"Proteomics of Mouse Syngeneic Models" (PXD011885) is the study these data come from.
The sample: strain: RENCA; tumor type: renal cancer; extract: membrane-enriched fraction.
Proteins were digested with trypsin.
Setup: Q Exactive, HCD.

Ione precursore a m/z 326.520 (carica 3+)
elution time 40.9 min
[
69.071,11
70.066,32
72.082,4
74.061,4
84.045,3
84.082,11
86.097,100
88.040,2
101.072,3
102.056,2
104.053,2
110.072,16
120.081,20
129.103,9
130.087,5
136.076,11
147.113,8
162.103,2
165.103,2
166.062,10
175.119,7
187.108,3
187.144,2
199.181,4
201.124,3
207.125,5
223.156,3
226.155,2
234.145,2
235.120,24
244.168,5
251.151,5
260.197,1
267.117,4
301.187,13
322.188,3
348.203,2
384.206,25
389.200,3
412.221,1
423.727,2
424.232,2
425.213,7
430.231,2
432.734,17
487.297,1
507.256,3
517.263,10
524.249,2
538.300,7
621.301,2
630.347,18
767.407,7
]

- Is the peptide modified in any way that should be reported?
  No, there is none to report.

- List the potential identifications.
  IPHLSEGPK [confident]

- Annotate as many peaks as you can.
  86.097: Imm-L/I, 70.066: Imm-P, 384.206: y7^2, 235.120: int. PH, 630.347: y6, 432.734: y8^2, 110.072: Imm-H, 301.187: y3, 84.082: Imm-K-17, 517.263: y5, 129.103: y1-18, 147.113: y1, 767.407: y7, 207.125: int. PH-28, 244.168: y2, 251.151: int. HL, 130.087: y1-17, 74.061: y1^2, 84.045: Imm-E-18, 201.124: int. LS, 223.156: int. HL-28, 348.203: b3, 621.301: int. PHLSEG, 226.155: y2-18, 102.056: Imm-E, 424.232: y8-18^2+i, 423.727: y8-18^2, 430.231: y4, 412.221: y4-18

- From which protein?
  Acyl-CoA-binding domain-containing protein 5 (Acbd5, Q5XG73), residues 391 to 399.

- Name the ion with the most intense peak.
  Ion: Imm-L/I. m/z: 86.097. Corresponds to the immonium ion of leucine or isoleucine.